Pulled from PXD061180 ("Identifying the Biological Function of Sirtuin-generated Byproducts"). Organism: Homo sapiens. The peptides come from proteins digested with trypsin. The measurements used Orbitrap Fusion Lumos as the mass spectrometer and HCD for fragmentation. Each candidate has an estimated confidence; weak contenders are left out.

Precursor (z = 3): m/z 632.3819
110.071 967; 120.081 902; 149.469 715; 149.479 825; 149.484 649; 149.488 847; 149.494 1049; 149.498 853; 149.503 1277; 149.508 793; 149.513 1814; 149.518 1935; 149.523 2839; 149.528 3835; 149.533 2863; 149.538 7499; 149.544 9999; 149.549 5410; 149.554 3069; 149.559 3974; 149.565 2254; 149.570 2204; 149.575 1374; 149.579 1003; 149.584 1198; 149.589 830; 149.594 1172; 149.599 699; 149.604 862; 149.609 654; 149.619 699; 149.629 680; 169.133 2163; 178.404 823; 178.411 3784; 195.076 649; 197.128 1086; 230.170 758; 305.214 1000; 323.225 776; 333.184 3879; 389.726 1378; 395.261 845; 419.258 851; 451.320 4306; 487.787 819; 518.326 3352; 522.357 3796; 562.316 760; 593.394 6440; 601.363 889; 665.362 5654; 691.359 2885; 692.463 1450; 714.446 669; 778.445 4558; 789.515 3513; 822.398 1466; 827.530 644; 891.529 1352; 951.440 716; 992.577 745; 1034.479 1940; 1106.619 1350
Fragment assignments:
451.320 → y(1)
522.357 → y(2)
593.394 → y(3)
692.463 → y(4)
789.515 → y(5)
395.261 → y(5)^2
419.258 → b(1)
518.326 → b(2)
665.362 → b(3)
778.445 → b(4)
891.529 → b(5)
992.577 → b(6)
1106.619 → b(7)
601.363 → b(3)-CH4SO
714.446 → b(4)-CH4SO
827.530 → b(5)-CH4SO
305.214 → cleaved tag
Ranked matches:
* (+304.21)-NVM(+15.99)ILTNPVAAK(+304.21) 99%
PTMs: a TMTpro tag on the N-terminus, oxidation on M3 and a TMTpro tag on K12 | Chemical formula: C72[13C]14H149N17[15N]4O23S | Mass error: +1.7 ppm | Share of listed intensity explained: 32% | Protein match: Testin (TES, Q9UGI8) | Position in protein: 90-101 | Order not shown by the fragments: none